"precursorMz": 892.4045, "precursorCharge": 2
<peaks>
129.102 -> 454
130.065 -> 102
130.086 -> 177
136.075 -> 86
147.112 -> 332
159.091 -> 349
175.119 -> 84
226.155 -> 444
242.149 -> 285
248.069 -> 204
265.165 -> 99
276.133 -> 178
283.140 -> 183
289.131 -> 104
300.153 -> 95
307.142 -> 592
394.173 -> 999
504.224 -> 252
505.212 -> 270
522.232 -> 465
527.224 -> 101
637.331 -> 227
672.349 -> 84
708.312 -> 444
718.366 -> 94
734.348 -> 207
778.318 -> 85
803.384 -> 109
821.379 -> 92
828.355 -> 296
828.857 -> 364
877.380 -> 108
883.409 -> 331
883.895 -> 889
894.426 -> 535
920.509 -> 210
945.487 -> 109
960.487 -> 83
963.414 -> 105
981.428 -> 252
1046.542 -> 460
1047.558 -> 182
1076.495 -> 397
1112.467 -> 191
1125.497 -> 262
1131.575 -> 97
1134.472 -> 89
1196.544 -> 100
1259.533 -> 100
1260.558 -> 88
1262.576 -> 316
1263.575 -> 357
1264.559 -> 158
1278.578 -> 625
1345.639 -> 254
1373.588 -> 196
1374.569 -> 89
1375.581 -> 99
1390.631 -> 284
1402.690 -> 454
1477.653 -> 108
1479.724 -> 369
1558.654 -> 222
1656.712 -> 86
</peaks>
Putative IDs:
1. KPGQNFMC[Carbamidomethyl]LWQSC[Carbamidomethyl]K (secure, 99%)
Elemental formula: C77H118N22O21S3 | Error: -3.3 ppm | Share of listed intensity explained: 62% | Protein match: AT-rich interactive domain-containing protein 2 (ARID2, Q68CP9) | Position in protein: 1627-1640 | Taxon: Homo sapiens | Measured neutral mass: 1782.794 Da | Order taken from the database: G3-Q4
Peak annotations: y(1) 147.11 | y(2) 307.14 | y(3) 394.17 | y(4) 522.23 | y(5) 708.31 | y(7) 981.43 | y(8) 1112.47 | y(9) 1259.53 | y(10) 1373.59 | y(12) 1558.65 | y(13)++ 828.36 | b(2) 226.16 | b(6) 672.35 | b(7) 803.38 | b(8) 963.41 | b(9) 1076.50 | b(10) 1262.58 | b(11) 1390.63 | b(12) 1477.65 | y(1)-H2O 129.10 | y(1)-NH3 130.09 | y(2)-H2O 289.13 | y(4)-H2O 504.22 | y(4)-NH3 505.21 | b(3)-H2O 265.17 | p-H2O++ 883.41 | p-NH3++ 883.90 | int SC[Carbamidomethyl] 248.07 | int PGQ 283.14 | Imm-W 159.09 | y(13)++ iso1 828.86 | b(10) iso1 1263.58

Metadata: Sample source (organism): Homo sapiens. Experimental condition: strain: K562; treatment: none (nuclear proteome); extract: nuclear extract, FASP digest; method: label-free, SAX fractionation; fraction: SAX pH 8. Enzyme: trypsin. Fragment ions were generated by HCD.